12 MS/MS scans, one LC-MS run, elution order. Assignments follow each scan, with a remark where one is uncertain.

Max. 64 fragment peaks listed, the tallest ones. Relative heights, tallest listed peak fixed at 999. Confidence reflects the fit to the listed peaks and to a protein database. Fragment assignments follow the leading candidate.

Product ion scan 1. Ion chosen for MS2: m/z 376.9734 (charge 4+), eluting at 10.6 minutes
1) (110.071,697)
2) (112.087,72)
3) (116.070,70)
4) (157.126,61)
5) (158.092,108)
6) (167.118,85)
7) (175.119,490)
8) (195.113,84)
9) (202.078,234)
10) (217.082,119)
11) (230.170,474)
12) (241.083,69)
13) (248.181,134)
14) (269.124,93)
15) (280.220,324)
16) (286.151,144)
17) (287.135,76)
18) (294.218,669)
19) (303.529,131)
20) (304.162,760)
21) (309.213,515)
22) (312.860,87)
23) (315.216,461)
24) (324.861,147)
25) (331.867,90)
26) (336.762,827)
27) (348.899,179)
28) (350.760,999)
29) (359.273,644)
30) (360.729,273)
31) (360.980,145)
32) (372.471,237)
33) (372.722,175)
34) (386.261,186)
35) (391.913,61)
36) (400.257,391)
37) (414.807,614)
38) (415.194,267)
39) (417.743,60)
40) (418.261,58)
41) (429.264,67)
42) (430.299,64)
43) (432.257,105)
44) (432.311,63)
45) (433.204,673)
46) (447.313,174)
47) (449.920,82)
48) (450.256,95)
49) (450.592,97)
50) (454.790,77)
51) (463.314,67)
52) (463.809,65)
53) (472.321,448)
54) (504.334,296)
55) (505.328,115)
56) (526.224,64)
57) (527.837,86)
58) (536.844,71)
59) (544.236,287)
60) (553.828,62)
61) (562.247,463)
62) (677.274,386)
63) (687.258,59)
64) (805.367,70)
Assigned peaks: y1 = 175.119; y2 = 304.162; y3 = 433.204; y4 = 562.247; y5 = 677.274; b3++ = 414.807; b4++ = 472.321; b4+++ = 315.216; b5++ = 536.844; y1-NH3 = 158.092; y2-H2O = 286.151; y2-NH3 = 287.135; y3-H2O = 415.194; y4-H2O = 544.236; b4-H2O++ = 463.314; b4-NH3++ = 463.809; b5-H2O++ = 527.837; parent-H2O++++ = 372.471; R-NH3 immonium = 112.087; whole tag = 230.170; parent-H2O++++ iso1 = 372.722
Call: [+229.1629]-KLK[+229.1629]DEEER
P(correct): 80%
Could also be: K[+229.1629]LK[+229.1629]DEEER, 15%

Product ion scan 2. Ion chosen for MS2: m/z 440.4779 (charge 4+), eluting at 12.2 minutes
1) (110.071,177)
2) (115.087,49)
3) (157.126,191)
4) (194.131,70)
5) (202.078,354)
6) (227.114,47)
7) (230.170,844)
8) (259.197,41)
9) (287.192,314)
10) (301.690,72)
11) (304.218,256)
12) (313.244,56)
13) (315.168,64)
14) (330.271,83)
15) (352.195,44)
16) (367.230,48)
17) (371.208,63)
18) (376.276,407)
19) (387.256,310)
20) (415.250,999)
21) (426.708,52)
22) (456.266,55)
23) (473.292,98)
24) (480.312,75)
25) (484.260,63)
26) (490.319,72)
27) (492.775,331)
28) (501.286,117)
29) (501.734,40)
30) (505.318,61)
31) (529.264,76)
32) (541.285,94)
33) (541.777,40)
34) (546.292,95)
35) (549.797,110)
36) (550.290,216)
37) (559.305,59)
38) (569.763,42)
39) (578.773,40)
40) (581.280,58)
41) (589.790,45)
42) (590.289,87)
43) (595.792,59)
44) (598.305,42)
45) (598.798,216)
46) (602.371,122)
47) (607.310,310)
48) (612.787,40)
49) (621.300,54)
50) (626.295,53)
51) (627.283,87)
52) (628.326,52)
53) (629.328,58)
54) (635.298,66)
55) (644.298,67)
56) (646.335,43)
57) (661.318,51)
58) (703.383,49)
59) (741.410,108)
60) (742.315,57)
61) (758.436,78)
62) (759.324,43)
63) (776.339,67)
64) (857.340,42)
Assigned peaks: y1 = 376.276; y2 = 490.319; y5 = 758.436; y8++ = 549.797; y9++ = 607.310; b1 = 287.192; b2 = 415.250; b3 = 546.292; b4 = 661.318; b5 = 776.339; b10++ = 635.298; y2-NH3 = 473.292; y5-NH3 = 741.410; y5-NH3++ = 371.208; y8-NH3++ = 541.285; y9-H2O++ = 598.305; y9-NH3++ = 598.798; b3-NH3 = 529.264; b4-NH3 = 644.298; b5-NH3 = 759.324; b9-NH3++ = 569.763; b10-H2O++ = 626.295; a1 = 259.197; a2 = 387.256; whole tag = 230.170
Call: [+229.1629]-GQMDDS[-18.0106]RPGNNK[+229.1629]
P(correct): 60%
Could also be: [+229.1629]-GQMDD[-18.0106]SRPGNNK[+229.1629], 30%

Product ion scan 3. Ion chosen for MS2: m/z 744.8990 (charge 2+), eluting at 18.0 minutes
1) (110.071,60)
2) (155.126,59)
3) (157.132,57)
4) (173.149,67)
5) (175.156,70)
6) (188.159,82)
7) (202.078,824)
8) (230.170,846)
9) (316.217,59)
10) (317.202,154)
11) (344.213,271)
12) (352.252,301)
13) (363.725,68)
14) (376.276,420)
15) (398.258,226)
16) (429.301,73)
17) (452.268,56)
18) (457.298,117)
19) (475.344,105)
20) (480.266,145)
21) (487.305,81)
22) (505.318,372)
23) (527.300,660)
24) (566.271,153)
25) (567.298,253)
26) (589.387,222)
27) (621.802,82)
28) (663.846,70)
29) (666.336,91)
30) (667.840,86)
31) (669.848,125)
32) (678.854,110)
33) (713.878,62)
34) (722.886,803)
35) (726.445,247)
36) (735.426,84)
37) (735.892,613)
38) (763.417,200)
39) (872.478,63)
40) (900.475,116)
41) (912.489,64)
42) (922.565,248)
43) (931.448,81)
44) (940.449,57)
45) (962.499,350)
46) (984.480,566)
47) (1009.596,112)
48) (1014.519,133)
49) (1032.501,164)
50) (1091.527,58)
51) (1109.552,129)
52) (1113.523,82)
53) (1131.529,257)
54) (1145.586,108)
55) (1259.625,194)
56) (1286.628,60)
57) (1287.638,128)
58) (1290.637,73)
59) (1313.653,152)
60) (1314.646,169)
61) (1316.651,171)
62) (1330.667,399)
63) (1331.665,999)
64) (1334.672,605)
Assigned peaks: y1 = 376.276; y2 = 527.300; y6 = 931.448; y7 = 1032.501; y8 = 1145.586; b1 = 344.213; b2 = 457.298; b7 = 962.499; b8 = 1113.523; a1 = 316.217; a2 = 429.301; parent-H2O++ = 735.892; whole tag = 230.170
Call: [+229.1629]-NITTSTDEK[+229.1629] plus a sodium ion in place of a proton (+21.982 Da), site not determined
P(correct): 90%

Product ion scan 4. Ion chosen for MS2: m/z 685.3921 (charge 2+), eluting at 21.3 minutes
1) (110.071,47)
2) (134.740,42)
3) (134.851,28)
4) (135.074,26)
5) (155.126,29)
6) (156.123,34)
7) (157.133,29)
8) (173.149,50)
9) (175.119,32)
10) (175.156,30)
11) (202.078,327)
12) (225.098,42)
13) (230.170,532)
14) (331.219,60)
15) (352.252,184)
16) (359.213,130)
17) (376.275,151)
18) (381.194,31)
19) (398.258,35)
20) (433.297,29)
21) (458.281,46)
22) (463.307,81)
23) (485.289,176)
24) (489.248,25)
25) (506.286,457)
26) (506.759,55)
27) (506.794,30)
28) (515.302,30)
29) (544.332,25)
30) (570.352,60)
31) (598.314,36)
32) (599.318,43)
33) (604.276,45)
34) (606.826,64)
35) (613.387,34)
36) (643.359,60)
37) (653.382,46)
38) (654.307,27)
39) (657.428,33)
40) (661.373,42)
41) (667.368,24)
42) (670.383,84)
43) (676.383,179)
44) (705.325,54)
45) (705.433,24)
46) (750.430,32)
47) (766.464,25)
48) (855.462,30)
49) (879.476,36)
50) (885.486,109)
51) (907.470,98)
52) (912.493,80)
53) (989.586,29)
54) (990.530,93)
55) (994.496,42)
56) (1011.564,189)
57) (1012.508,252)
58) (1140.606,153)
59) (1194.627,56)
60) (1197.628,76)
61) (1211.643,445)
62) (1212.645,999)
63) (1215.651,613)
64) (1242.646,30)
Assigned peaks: y1 = 376.275; y2 = 463.307; y6 = 912.493; y7 = 1011.564; y7++ = 506.286; b1 = 359.213; b2 = 458.281; b3 = 515.302; b4 = 643.359; b6 = 907.470; b7 = 994.496; a1 = 331.219; a6 = 879.476; parent-H2O++ = 676.383; whole tag = 230.170
Call: [+229.1629]-EVGQIESK[+229.1629] + a sodium ion in place of a proton (+21.982 Da) (site open)
P(correct): 90%

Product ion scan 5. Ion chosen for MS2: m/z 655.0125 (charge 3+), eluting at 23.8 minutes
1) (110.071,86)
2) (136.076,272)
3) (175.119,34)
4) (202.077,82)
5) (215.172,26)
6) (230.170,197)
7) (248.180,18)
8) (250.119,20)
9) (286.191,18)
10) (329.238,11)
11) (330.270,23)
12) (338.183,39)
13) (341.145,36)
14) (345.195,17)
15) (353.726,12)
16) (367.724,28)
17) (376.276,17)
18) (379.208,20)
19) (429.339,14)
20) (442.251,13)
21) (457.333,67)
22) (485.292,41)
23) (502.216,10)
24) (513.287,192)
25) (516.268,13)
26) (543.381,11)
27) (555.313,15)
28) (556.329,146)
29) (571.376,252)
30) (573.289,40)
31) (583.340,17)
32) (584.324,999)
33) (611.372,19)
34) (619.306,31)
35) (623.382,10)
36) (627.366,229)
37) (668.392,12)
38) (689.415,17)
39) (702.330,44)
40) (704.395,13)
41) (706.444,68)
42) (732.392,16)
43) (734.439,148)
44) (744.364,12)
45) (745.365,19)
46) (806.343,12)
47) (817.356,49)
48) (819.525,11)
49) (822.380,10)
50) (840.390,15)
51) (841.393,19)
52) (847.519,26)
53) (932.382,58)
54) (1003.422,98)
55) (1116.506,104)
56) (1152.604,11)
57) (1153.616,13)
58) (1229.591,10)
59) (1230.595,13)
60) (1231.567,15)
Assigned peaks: y1 = 175.119; y3 = 379.208; y4 = 516.268; y5 = 573.289; y6 = 702.330; y7 = 817.356; y8 = 932.382; y9 = 1003.422; y9++ = 502.216; y10 = 1116.506; y11 = 1229.591; b2 = 457.333; b3 = 571.376; b3++ = 286.191; b4 = 734.439; b4++ = 367.724; b5 = 847.519; a1 = 330.270; a2 = 429.339; a3 = 543.381; a4 = 706.444; a5 = 819.525; H immonium = 110.071; Y immonium = 136.076; whole tag = 230.170; y11 iso1 = 1230.595
Call: K[+229.1629]VNYILADDEGHGFR
P(correct): 99%
PTMs: a TMT 6/10/11-plex tag on K1
Intensity explained: 44%
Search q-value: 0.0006

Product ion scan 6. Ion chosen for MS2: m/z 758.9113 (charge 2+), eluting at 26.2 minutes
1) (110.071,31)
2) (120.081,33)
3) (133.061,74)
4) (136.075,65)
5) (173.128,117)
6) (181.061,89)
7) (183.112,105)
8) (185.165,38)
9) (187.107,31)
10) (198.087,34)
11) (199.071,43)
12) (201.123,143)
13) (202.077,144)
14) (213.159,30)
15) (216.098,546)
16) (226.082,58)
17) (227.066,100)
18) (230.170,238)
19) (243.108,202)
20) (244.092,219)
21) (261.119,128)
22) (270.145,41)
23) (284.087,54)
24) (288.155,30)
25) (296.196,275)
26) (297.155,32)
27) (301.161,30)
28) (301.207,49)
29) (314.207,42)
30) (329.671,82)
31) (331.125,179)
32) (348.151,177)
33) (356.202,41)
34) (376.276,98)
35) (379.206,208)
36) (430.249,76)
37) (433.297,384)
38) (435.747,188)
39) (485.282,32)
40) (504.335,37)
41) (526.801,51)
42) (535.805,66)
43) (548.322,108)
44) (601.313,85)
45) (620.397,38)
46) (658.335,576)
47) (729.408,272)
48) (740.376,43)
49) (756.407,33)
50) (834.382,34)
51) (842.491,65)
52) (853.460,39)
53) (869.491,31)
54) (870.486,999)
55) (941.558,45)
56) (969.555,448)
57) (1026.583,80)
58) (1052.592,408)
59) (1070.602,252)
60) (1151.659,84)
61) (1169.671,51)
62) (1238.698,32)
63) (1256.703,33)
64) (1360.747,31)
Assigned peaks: y1 = 133.061; y2 = 261.119; y3 = 348.151; b1 = 301.207; b2 = 430.249; b4 = 601.313; b5 = 658.335; b7 = 870.486; b8 = 969.555; b9 = 1070.602; b10 = 1169.671; b11 = 1256.703; y2-H2O = 243.108; y2-NH3 = 244.092; y3-NH3 = 331.125; b6-NH3 = 740.376; b7-NH3 = 853.460; b9-H2O = 1052.592; b10-H2O = 1151.659; b11-H2O = 1238.698; a7 = 842.491; a8 = 941.558; int VT-CO = 173.128; int VT-H2O = 183.112; int VI-CO = 185.165; int VS = 187.107; int SQ-H2O = 198.087; int VT = 201.123; int VI = 213.159; int SQ = 216.098; int TVS-H2O = 270.145; int TVS = 288.155; int IVT-H2O = 296.196; int IVT = 314.207; whole tag = 230.170
Call: [+229.1629]-AEGNGVIVTVSQN
P(correct): 99%
PTMs: a TMT 6/10/11-plex tag on the N-terminus
Intensity explained: 70%
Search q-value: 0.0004
Cleavage: one end was not made by the enzyme

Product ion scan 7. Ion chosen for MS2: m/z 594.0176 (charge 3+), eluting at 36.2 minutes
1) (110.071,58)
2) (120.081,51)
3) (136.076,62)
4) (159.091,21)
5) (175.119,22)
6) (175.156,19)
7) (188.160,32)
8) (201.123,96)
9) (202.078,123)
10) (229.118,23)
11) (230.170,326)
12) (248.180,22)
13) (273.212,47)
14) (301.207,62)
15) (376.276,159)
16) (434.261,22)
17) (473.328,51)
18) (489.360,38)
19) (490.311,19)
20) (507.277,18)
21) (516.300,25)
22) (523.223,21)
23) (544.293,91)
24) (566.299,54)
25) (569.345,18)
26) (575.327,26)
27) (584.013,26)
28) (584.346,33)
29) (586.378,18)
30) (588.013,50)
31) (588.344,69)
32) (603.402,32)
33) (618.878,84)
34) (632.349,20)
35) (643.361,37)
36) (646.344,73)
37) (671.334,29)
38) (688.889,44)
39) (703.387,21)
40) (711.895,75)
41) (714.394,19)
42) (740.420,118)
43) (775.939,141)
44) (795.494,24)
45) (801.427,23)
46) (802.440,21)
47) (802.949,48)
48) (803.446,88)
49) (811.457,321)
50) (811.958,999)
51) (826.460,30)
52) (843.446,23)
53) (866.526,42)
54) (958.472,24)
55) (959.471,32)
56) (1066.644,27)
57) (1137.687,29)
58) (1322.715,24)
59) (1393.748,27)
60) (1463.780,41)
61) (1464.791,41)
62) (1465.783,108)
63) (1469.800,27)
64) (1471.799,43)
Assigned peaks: -
Call: unknown

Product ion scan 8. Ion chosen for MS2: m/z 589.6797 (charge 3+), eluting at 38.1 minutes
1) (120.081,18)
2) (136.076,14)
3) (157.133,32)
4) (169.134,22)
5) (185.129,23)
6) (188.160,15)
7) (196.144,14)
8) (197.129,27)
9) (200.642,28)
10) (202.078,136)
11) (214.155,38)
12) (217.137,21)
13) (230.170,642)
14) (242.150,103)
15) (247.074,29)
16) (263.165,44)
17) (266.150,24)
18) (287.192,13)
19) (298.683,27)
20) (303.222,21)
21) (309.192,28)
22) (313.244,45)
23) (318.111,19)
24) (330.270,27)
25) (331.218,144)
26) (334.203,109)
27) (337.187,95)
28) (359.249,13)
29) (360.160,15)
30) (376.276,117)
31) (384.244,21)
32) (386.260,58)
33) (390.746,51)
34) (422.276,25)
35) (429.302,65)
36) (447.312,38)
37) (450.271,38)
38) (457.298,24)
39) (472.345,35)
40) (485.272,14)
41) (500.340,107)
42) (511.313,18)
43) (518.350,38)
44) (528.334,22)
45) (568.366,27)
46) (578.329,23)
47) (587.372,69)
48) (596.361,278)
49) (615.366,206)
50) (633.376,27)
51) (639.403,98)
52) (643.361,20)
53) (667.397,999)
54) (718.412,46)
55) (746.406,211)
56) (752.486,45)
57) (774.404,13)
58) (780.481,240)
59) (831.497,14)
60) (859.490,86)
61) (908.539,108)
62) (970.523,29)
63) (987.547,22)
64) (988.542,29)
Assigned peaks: y1 = 376.276; y2 = 447.312; y3 = 518.350; y4 = 615.366; y5 = 746.406; y6 = 859.490; y7 = 987.547; b1 = 331.218; b4 = 596.361; b5 = 667.397; b6 = 780.481; b7 = 908.539; y1-NH3 = 359.249; y2-H2O = 429.302; y3-H2O = 500.340; y7-NH3 = 970.523; y7-H2O++ = 485.272; a1 = 303.222; a4 = 568.366; a5 = 639.403; a6 = 752.486; int AI-CO = 157.133; int AI = 185.129; int IQ-CO = 214.155; int IQ = 242.150; int PPA = 266.150; int PPAA = 337.187; int PPAAI = 450.271; int PPAAIQ = 578.329; whole tag = 230.170
Call: [+229.1629]-TPPAAIQLMD[-18.0106]AAK[+229.1629]
P(correct): 85%
PTMs: a TMT 6/10/11-plex tag on the N-terminus, dehydration on D10 and a TMT 6/10/11-plex tag on K13
Intensity explained: 78%
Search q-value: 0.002

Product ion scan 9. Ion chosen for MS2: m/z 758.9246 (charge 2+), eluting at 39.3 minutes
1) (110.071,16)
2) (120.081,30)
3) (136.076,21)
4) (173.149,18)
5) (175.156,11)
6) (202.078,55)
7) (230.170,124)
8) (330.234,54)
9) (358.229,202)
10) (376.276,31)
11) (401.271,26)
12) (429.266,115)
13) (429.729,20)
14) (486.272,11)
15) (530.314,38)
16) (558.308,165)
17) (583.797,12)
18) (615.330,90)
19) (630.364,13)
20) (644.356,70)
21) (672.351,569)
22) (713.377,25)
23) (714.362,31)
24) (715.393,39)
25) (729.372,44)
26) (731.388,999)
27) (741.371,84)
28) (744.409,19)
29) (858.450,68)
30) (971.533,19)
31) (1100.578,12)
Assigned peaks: b4 = 630.364; b5 = 744.409; b6 = 858.450; b7 = 971.533; b8 = 1100.578; whole tag = 230.170
Call: [+229.1629]-IGTENNLETAIL
P(correct): 90%
PTMs: a TMT 6/10/11-plex tag on the N-terminus
Intensity explained: 8%
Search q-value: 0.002
Cleavage: one end was not made by the enzyme

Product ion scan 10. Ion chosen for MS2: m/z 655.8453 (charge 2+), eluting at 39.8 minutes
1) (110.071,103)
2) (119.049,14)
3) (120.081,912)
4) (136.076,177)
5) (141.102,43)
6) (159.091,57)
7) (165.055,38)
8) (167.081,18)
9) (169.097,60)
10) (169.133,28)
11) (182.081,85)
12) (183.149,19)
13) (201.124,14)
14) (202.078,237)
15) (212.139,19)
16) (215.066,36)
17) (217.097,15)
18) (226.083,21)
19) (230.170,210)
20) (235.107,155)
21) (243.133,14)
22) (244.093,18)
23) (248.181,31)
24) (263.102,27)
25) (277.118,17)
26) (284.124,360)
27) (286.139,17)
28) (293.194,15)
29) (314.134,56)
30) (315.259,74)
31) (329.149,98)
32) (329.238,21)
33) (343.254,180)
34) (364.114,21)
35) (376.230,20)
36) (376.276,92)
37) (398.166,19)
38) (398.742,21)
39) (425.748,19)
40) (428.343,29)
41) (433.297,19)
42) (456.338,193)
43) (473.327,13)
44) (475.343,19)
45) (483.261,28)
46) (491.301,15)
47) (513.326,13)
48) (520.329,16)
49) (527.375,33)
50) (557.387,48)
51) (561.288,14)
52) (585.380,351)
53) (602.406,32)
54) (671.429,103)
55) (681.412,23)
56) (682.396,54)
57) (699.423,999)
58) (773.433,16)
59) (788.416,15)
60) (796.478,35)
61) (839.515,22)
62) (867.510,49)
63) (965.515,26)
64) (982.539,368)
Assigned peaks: y1 = 182.081; y2 = 329.149; b1 = 343.254; b2 = 456.338; b3 = 585.380; b4 = 699.423; b5 = 796.478; b6 = 867.510; b7 = 982.539; b4-H2O = 681.412; b4-NH3 = 682.396; b7-NH3 = 965.515; a1 = 315.259; a2 = 428.343; a3 = 557.387; a4 = 671.429; a6 = 839.515; int PA-CO = 141.102; int PA = 169.097; int EN-H2O = 226.083; int DF-CO = 235.107; int IE = 243.133; int EN = 244.093; int DF = 263.102; int PAD = 284.124; int NPAD = 398.166; F immonium = 120.081; Y immonium = 136.076; whole tag = 230.170
Call: [+229.1629]-LIENPADFY
P(correct): 99%
PTMs: a TMT 6/10/11-plex tag on the N-terminus
Intensity explained: 80%
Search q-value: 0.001
Cleavage: one end was not made by the enzyme

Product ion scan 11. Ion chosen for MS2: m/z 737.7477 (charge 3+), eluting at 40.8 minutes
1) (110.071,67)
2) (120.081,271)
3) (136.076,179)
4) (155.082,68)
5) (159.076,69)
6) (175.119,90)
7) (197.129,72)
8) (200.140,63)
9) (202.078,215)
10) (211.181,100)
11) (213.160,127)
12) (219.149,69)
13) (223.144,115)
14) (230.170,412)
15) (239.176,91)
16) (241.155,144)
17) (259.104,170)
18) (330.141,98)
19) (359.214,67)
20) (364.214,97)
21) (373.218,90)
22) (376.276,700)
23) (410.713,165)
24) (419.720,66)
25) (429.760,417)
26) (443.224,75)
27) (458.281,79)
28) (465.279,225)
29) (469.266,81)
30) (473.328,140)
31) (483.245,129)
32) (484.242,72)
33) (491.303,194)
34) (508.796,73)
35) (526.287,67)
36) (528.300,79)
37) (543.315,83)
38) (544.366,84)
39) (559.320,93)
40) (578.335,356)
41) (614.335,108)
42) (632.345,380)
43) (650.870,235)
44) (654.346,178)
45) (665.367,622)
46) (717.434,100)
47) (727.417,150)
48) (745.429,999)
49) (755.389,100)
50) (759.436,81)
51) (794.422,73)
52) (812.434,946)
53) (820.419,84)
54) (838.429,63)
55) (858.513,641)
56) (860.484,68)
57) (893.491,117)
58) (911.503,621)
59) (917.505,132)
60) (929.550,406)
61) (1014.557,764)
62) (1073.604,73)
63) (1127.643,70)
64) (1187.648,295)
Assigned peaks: -
Call: unidentified

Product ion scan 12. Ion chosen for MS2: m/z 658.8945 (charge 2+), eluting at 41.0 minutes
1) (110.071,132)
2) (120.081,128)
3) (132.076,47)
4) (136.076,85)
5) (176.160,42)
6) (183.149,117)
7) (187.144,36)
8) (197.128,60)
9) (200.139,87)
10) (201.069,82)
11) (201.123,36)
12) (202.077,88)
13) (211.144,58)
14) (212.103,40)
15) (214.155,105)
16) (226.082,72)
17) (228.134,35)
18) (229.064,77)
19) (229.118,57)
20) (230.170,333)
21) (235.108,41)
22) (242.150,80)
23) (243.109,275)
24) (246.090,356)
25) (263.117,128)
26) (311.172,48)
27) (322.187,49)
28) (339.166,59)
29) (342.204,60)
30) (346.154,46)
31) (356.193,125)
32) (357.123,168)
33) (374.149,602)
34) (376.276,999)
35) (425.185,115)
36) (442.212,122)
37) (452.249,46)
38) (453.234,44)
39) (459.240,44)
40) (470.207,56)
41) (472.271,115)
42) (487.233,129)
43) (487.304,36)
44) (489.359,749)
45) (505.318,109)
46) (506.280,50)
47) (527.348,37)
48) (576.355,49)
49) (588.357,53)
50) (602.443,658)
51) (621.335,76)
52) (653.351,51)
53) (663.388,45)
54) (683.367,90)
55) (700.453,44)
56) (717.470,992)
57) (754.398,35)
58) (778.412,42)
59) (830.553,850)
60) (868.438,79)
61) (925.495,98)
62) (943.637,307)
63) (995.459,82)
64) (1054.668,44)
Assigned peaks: y1 = 376.276; y2 = 489.359; y3 = 602.443; y4 = 717.470; y5 = 830.553; y6 = 943.637; b2 = 246.090; b3 = 374.149; b4 = 487.233; y7-NH3 = 1054.668; y7-H2O++ = 527.348; b2-NH3 = 229.064; b3-NH3 = 357.123; b4-NH3 = 470.207; a3 = 346.154; a4 = 459.240; int LD-CO = 201.123; int QL-CO = 214.155; int LD = 229.118; int QL = 242.150; int NQ = 243.109; int LLD = 342.204; int NQL = 356.193; whole tag = 230.170
Call: MNQLLDLLK[+229.1629]
P(correct): 99%
PTMs: a TMT 6/10/11-plex tag on K9
Intensity explained: 72%
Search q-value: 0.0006

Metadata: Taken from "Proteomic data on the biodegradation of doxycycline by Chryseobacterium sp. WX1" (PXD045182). The origin of the sample is Chryseobacterium sp. P567. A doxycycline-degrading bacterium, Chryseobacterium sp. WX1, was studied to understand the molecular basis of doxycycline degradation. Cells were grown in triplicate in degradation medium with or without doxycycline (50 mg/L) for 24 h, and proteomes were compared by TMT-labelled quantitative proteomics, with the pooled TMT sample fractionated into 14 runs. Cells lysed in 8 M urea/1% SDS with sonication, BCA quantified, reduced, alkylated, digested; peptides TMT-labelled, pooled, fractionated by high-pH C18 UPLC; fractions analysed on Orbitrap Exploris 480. Digestion enzyme: trypsin. MS2 spectra: HCD, acquired on Orbitrap Exploris 480.